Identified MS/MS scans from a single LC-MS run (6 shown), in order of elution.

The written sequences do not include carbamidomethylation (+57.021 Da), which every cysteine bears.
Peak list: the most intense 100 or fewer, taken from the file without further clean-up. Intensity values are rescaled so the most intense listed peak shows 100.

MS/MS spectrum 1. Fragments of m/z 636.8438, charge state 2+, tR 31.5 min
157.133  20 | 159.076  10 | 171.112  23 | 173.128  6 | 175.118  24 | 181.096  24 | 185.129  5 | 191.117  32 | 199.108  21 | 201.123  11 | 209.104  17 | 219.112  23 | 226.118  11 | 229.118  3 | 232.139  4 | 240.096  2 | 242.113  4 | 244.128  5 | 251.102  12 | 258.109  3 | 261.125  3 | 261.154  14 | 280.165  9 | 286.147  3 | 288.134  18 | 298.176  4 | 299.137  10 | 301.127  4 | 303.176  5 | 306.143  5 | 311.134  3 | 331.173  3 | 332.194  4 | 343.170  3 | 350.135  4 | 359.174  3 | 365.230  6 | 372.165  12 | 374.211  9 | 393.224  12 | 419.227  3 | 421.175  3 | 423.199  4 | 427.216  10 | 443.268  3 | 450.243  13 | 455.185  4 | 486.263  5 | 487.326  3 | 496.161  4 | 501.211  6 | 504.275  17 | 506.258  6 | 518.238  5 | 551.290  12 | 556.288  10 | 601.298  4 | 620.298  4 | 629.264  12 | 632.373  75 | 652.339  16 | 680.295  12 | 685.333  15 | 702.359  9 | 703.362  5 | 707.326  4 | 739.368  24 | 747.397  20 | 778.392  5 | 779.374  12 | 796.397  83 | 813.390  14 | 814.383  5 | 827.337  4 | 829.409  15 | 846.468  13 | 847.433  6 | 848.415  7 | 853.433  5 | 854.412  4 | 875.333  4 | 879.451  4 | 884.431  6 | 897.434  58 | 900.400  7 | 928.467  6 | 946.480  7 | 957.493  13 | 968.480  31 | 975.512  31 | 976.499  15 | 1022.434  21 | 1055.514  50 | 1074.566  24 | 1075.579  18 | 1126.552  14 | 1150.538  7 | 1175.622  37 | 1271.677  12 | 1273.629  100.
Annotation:
* 171.11 = a(2)+
* 181.10 = b(2)-H2O+
* 199.11 = b(2)+
* 244.13 = y(2)-H2O+
* 280.17 = b(3)-H2O+
* 298.18 = b(3)+
* 427.22 = b(4)+
* 486.26 = internal DLRT
* 632.37 = y(5)+
* 747.40 = y(6)+
* 846.47 = y(7)+
* 957.49 = y(8)-H2O+
* 975.51 = y(8)+
* 1074.57 = y(9)+
* 1075.58 = y(9)+ isotope
* 1126.55 = b(10)+
* 1175.62 = y(10)+
What it could be: {"PTVEVDLRTDK": "99%"}
Chemical formula: C54H93N15O20; Calculated monoisotopic mass: 1271.6721 Da; Stretches of unproven order: L7-D10

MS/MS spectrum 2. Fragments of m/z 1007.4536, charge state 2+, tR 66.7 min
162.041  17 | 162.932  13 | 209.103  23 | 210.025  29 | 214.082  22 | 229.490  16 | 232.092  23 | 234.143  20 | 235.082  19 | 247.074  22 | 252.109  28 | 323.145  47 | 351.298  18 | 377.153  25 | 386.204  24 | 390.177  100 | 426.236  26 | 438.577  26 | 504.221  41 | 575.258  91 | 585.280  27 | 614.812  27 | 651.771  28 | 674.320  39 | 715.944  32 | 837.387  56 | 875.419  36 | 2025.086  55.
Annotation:
* 214.08 = internal SSG-H2O
* 232.09 = internal SSG
* 323.15 = internal ANH
* 386.20 = internal GQSL
* 390.18 = y(3)+
* 504.22 = y(4)+
* 575.26 = y(5)+
* 674.32 = y(6)+
* 837.39 = y(7)+
What it could be: {"VSSGMDGSAGQSLYVANHAY": "90%"}
Chemical formula: C85H128N24O31S; Calculated monoisotopic mass: 2012.8898 Da; Stretches of unproven order: V1-L13, H18-Y20

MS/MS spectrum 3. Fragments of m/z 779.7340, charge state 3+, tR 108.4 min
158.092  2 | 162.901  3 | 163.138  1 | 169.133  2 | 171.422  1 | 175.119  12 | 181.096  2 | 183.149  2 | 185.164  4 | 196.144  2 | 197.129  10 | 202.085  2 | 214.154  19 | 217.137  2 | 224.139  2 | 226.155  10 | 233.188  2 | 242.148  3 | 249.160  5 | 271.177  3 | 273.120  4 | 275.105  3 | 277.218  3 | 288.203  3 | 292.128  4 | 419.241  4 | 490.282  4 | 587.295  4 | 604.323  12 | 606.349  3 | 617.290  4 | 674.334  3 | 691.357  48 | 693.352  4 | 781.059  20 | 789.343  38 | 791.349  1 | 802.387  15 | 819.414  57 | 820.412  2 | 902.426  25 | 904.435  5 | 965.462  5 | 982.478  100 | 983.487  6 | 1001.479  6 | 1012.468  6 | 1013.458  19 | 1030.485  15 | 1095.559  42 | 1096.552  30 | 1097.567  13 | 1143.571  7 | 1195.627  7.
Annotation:
* 158.09 = y(1)-NH3+
* 175.12 = y(1)+
* 214.15 = a(2)+
* 224.14 = b(2)-H2O+
* 226.16 = internal PK
* 242.15 = b(2)+
* 271.18 = y(2)-NH3+
* 273.12 = internal SNA
* 288.20 = y(2)+
* 292.13 = internal YQ
* 419.24 = y(3)+
* 490.28 = y(4)+
* 587.30 = y(5)-NH3+
* 604.32 = y(5)+
* 617.29 = internal PKFED
* 674.33 = y(6)-NH3+
* 691.36 = y(6)+
* 802.39 = y(7)-NH3+
* 819.41 = y(7)+
* 820.41 = y(7)+ isotope
* 982.48 = y(8)+
* 983.49 = y(8)+ isotope
* 1012.47 = b(9)-H2O+
* 1013.46 = b(9)-NH3+
* 1030.49 = b(9)+
* 1095.56 = y(9)+
* 1143.57 = b(10)+
What it could be: {"QLPKFEDGDLVLYQSNAMLR": "99%"}
Chemical formula: C104H165N27O32S; Calculated monoisotopic mass: 2336.1835 Da; Stretches of unproven order: Q1-L2, P3-D9

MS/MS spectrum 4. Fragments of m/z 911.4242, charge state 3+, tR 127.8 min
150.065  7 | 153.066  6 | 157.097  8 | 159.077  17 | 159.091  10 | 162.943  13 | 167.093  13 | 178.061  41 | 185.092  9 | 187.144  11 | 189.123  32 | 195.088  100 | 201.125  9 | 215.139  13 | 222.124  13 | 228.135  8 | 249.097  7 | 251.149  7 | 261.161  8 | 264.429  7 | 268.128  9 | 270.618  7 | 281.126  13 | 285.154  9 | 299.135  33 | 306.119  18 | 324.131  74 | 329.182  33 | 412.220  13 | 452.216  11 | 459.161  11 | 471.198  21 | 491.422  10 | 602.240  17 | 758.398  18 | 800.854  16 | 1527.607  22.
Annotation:
* 157.10 = internal PS-CO
* 159.08 = internal GT
* 159.09 = W immonium
* 167.09 = a(2)+
* 185.09 = internal PS
* 187.14 = internal LT-CO
* 189.12 = y(2)+
* 195.09 = b(2)+
* 215.14 = internal LT
* 228.14 = internal NL
* 251.15 = internal HL
* 281.13 = internal PSN-H2O
* 285.15 = internal NLG
* 299.14 = internal PSN
* 306.12 = b(3)-H2O+
* 324.13 = b(3)+
* 329.18 = y(4)-H2O+
* 412.22 = internal PSNL
* 471.20 = b(4)+
* 602.24 = b(5)+
* 758.40 = y(8)+
* 800.85 = b(13)++
What it could be: {"GHEFMWNEHLGYVLTCPSNLGTGL": "90%"}
Chemical formula: C122H178N32O36S2; Calculated monoisotopic mass: 2731.2523 Da; Stretches of unproven order: G1-H2, W6-V13, L14-C16, P17-T22, G23-L24

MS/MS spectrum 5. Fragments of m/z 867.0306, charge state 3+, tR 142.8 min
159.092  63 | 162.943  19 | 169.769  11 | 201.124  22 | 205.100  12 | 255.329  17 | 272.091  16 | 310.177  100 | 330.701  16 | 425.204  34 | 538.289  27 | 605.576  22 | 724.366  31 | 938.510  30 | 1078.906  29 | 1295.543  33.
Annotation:
* 159.09 = W immonium
* 201.12 = b(2)+
* 310.18 = y(2)+
* 425.20 = y(3)+
* 538.29 = y(4)+
* 724.37 = y(5)+
What it could be: {"VTMDDAFMESCDEETLWLDYK picked at isotope +1": "90%"}
Chemical formula: C112H164N24O41S3; Calculated monoisotopic mass: 2597.0648 Da; Stretches of unproven order: V1-T2, M3-L16, Y20-K21

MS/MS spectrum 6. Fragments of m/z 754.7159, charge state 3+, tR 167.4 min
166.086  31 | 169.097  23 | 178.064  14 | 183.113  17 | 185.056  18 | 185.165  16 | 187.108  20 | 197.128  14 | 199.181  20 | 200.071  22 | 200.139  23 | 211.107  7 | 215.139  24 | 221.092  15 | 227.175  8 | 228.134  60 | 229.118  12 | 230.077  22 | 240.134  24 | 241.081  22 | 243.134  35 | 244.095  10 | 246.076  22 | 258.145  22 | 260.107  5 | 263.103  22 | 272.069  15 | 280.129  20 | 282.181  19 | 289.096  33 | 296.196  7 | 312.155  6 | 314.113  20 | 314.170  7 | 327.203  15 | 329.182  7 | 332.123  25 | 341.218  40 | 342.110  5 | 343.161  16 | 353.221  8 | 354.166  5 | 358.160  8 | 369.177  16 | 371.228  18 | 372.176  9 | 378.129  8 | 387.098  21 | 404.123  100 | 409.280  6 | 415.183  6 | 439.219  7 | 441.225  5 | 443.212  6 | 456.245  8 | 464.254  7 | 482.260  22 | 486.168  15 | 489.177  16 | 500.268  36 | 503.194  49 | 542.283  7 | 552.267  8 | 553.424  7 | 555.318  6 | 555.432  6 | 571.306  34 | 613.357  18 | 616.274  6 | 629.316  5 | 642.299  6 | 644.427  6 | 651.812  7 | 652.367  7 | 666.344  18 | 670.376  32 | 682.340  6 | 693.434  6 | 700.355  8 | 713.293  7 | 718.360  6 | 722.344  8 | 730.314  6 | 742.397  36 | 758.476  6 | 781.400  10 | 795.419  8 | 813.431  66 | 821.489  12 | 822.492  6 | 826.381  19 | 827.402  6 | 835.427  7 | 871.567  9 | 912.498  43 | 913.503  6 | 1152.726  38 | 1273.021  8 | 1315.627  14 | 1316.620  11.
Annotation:
* 166.09 = y(1)+
* 215.14 = a(2)+
* 243.13 = b(2)+
* 263.10 = y(2)-NH3+
* 280.13 = y(2)+
* 314.17 = internal LEA
* 327.20 = internal VLN
* 341.22 = internal LNL
* 343.16 = internal QDV
* 353.22 = b(3)-H2O+
* 354.17 = internal ELE-H2O
* 371.23 = b(3)+
* 372.18 = internal ELE
* 378.13 = y(3)-NH3+
* 404.12 = internal CQD
* 443.21 = internal ELEA
* 456.25 = internal QDVL
* 482.26 = b(4)-H2O+
* 500.27 = b(4)+
* 503.19 = internal VCQD
* 613.36 = b(5)+
* 742.40 = b(6)+
* 795.42 = b(7)-H2O+
* 813.43 = b(7)+
* 912.50 = b(8)+
* 913.50 = b(8)+ isotope
* 1315.63 = b(11)+
* 1316.62 = b(11)+ isotope
What it could be: {"IEKELEAVCQDVLNLLDNF": "99%"}
Chemical formula: C99H160N24O34S; Calculated monoisotopic mass: 2261.1249 Da; Stretches of unproven order: I1-E2, C9-D11, V12-D17

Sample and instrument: The study asks how the proteome of the anoxia-tolerant crucian carp responds to anoxia and reoxygenation. Brain, heart and liver from fish kept in normoxia, five days of anoxia, or five days of anoxia plus one day of reoxygenation (six fish per group) were analysed by label-free proteomics. The sample: organism: Carassius carassius. Digestion: trypsin. Measured on Q Exactive.